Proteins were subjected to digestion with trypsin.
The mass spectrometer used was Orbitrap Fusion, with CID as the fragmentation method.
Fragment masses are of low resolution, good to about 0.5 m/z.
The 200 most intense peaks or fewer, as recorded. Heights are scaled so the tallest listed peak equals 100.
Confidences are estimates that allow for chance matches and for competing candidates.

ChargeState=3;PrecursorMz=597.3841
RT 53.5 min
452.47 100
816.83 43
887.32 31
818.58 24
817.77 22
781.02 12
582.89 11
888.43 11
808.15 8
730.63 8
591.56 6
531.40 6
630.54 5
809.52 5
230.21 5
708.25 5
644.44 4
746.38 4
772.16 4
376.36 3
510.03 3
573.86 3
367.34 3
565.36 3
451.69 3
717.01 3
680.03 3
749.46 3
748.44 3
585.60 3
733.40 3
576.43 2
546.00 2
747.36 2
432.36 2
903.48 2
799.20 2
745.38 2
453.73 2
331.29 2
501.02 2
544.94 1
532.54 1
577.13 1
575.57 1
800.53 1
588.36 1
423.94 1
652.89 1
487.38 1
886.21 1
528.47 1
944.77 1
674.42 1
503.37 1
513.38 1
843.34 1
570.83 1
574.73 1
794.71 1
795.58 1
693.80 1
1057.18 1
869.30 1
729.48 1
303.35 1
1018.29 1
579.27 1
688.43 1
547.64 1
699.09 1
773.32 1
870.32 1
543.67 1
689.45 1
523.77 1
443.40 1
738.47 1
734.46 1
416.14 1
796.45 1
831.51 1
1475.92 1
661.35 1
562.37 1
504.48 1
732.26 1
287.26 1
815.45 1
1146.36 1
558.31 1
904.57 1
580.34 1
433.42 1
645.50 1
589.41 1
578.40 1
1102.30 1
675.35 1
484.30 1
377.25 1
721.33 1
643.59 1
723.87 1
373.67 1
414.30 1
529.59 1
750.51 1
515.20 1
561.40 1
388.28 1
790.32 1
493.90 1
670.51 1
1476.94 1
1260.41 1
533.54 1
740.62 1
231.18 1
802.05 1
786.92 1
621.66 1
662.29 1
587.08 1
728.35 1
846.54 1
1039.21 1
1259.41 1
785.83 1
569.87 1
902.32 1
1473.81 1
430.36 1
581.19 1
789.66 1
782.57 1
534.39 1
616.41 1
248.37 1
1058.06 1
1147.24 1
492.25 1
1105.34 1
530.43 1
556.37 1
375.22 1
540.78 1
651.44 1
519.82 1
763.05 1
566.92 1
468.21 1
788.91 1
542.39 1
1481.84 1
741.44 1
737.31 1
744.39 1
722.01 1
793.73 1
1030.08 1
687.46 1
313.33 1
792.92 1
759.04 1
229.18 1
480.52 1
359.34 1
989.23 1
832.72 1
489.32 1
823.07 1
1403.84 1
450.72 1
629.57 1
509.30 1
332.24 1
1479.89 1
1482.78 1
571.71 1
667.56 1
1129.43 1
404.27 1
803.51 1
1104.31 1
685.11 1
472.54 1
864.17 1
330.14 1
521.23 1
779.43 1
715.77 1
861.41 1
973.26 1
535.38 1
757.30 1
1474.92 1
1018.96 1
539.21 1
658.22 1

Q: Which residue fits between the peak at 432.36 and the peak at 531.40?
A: A difference of 99.04 is observed; it matches valine (V), residue mass 99.07.

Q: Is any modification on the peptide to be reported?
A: Yes, a TMT 6/10/11-plex tag on the N-terminus, a TMT 6/10/11-plex tag on K9 and a TMT 6/10/11-plex tag on K10.

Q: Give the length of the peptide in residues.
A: The peptide has 10 residues.

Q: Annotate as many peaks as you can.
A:
  367.34 y2^2
  376.36 y1
  377.25 y1 13C
  432.36 b2
  433.42 b2 13C
  452.47 y4^2
  510.03 y5^2
  531.40 b3
  532.54 b3 13C
  573.86 y6^2
  591.56 p-H2O^3
  630.54 y7^2
  644.44 b4
  645.50 b4 13C
  680.03 y8^2
  708.25 b9^2
  730.63 y9^2
  733.40 y2
  734.46 y2 13C
  887.32 b6
  888.43 b6 13C
  903.48 y4
  904.57 y4 13C

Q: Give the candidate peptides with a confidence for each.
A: (+229.16)-TTVIQDGIK(+229.16)K(+229.16)
How sure: 0.99

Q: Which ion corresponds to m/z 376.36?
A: m/z 376.36 = y1; the last residue (K), charge 1+.